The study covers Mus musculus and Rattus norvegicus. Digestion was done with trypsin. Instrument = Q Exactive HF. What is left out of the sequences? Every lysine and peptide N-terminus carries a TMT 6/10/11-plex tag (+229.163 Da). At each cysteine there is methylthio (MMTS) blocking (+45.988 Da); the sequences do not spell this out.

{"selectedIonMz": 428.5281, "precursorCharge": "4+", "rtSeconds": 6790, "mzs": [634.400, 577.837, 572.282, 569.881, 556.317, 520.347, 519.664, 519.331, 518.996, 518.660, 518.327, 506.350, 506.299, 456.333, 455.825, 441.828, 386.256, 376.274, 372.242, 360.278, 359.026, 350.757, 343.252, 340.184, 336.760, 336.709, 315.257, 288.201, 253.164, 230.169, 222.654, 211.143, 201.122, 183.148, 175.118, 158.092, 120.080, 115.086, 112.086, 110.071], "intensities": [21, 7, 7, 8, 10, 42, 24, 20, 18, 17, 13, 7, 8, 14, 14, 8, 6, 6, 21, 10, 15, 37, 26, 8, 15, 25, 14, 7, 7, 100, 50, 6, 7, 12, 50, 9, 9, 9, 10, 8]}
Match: LKPLEVELRR (99%)
Modifications: only the fixed ones
Chemical formula: C72[13C]8H141N19[15N]2O19
Monoisotopic mass: 1710.0922 Da
Matched intensity: 64%
Bond coverage: 7 of 9
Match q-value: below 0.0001
Order not shown by the fragments: P3-L4, L8-R9
Labelled peaks:
mz,ion
175.118,y1
222.654,y3 2+
336.709,y5 2+
506.299,y8 2+
343.252,b1
350.757,b2 2+
455.825,b4 2+
520.347,b5 2+
569.881,b6 2+
634.400,b7 2+
158.092,y1-NH3
556.317,y4-NH3
315.257,a1
183.148,internal-PL-CO
211.143,internal-PL
340.184,internal-PLE
112.086,Imm-R-NH3
230.169,whole tag